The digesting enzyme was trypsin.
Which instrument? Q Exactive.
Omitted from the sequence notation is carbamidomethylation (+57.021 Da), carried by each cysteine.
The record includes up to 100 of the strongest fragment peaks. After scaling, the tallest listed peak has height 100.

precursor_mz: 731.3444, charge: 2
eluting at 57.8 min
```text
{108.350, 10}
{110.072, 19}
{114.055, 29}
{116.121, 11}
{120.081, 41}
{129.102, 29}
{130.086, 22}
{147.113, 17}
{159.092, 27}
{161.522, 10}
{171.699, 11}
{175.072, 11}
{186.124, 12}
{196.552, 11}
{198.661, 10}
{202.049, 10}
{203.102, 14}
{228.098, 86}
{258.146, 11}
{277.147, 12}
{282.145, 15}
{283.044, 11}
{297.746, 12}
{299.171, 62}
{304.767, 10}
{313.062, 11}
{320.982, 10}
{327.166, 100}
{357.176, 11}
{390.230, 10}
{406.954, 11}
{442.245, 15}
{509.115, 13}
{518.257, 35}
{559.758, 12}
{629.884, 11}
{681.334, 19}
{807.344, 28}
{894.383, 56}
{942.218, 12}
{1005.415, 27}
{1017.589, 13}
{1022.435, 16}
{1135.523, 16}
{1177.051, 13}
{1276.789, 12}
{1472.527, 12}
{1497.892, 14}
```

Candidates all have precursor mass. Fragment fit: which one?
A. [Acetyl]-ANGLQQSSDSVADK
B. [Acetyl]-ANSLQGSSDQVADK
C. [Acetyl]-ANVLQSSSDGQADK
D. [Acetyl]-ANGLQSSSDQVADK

Answer: C ([Acetyl]-ANVLQSSSDGQADK).

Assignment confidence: confident
Peaks accounted for: {"327.166": "b3", "228.098": "b2", "299.171": "a3", "894.383": "y9", "518.257": "y5", "129.102": "y1-18", "114.055": "b1", "807.344": "y8", "1005.415": "y10-17", "130.086": "y1-17", "147.113": "y1", "1022.435": "y10", "1135.523": "y11", "559.758": "y11-17^2", "175.072": "int(SS)"}